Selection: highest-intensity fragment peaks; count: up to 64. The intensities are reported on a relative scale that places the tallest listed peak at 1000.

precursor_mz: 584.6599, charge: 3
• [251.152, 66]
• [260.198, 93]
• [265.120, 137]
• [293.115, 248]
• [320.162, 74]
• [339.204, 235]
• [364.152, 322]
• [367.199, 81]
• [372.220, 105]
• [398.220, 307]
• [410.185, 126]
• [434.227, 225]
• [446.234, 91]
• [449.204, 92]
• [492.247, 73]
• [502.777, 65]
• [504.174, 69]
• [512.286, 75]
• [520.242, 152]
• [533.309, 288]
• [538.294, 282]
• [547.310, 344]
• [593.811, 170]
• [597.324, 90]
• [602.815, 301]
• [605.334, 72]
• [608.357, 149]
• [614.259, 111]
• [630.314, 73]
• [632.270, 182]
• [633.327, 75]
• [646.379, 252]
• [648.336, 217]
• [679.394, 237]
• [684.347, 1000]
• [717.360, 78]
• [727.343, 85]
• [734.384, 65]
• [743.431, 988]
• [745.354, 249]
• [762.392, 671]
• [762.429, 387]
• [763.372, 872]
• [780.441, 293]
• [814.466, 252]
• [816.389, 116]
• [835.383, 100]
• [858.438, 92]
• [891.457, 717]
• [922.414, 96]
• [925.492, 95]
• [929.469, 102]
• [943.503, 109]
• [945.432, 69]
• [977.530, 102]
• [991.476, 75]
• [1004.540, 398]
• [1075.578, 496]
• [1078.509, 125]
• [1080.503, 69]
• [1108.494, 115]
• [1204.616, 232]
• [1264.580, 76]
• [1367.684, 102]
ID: LSRVSSGFGLSKLTGSR [probable]
Chemical formula: C75H130N24O24 | Monoisotopic mass: 1750.9690 Da | Precursor error: -6.3 ppm | From protein: WD repeat and FYVE domain-containing protein 3 (WDFY3, Q8IZQ1) | Protein positions: 2273-2289 | Species: Homo sapiens | Order taken from the database: L1-S5, S6-G9, S11-K12, L13-R17
Labelled peaks: 446.234 b9++, 502.777 b10++, 533.309 y5+, 605.334 y12++, 780.441 b16-H2O++, 891.457 b9+, 1004.540 b10+

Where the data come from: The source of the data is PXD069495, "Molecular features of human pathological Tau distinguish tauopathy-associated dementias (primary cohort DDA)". Species of origin: Homo sapiens. Digestion enzyme: trypsin. The data come from timsTOF Pro.